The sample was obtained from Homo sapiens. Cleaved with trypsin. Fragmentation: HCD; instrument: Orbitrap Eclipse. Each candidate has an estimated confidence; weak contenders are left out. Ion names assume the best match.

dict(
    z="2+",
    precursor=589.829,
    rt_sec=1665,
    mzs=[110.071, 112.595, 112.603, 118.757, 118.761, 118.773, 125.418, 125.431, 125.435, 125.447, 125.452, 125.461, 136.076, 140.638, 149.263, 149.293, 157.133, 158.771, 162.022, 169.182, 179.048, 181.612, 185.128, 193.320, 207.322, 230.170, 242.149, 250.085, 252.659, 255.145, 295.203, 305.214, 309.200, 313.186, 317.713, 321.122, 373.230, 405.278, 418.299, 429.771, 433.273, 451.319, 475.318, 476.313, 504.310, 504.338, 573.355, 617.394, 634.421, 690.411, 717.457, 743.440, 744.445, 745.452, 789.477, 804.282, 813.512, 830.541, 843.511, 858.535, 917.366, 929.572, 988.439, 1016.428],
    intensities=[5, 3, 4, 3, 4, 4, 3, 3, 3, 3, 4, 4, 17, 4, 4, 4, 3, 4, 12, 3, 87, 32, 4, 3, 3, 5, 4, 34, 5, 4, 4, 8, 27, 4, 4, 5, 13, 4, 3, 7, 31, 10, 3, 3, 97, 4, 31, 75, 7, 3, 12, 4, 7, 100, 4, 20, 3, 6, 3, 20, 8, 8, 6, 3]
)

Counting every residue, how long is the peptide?
Residue count: 8.

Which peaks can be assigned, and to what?
* 745.452 = b4
* 504.310 = b2
* 179.048 = y1
* 617.394 = b3
* 250.085 = y2
* 433.273 = b1
* 858.535 = b5
* 717.457 = a4
* 305.214 = cleaved tag
* 929.572 = b6
* 830.541 = a5
* 321.122 = y3
* 405.278 = a1
* 313.186 = int ALQ
* 242.149 = int LQ
* 185.128 = int AL
* 476.313 = a2
* 157.133 = int AL-CO

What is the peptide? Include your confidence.
(tmtpro)-QALQLAAC(cam) - secure

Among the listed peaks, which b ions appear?
b1, b2, b3, b4, b5 and b6.

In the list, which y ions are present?
y1, y2 and y3.